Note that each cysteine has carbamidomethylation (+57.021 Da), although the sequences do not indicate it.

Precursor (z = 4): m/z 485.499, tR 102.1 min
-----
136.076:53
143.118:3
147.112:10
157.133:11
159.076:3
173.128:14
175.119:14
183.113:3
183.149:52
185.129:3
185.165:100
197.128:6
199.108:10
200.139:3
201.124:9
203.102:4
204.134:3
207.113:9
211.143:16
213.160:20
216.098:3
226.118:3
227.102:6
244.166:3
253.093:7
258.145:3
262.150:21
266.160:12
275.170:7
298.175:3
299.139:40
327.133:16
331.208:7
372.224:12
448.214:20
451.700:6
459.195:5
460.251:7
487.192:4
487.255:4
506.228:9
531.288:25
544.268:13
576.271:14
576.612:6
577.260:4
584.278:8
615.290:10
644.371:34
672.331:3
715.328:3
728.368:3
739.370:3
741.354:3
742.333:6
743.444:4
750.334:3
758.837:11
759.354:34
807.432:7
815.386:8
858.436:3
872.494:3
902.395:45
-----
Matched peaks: 175.119: y_1+; 262.150: y_2+; 448.214: y_4+; 577.260: y_5+; 902.395: y_8+; 451.700: y_8++; 584.278: y_10++; 715.328: y_12++; 758.837: y_13++; 506.228: y_13+++; 815.386: y_14++; 576.271: y_15+++; 213.160: b_2+; 216.098: y_4-NH3++; 750.334: y_13-NH3++; 185.165: a_2+; 298.175: internal PLS; 487.192: internal SFDH
Peptide call: LVPLSFDHKPNNEGESR
P(correct): 0.99
PTMs: none
Molecular formula: C84H131N25O28
Cleavages seen: 10 of 16
Protein match: protein-serine/threonine phosphatase (TRIADDRAFT_25999, B3RXN7)
Protein positions: 146-162
Precursor neutral mass: 1937.967 Da

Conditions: Organism of origin: Trichoplax sp. H2. Recorded for this sample: material: whole animals. Peptides were generated by digestion with trypsin. Fragmentation was carried out by HCD, with Q Exactive as the instrument.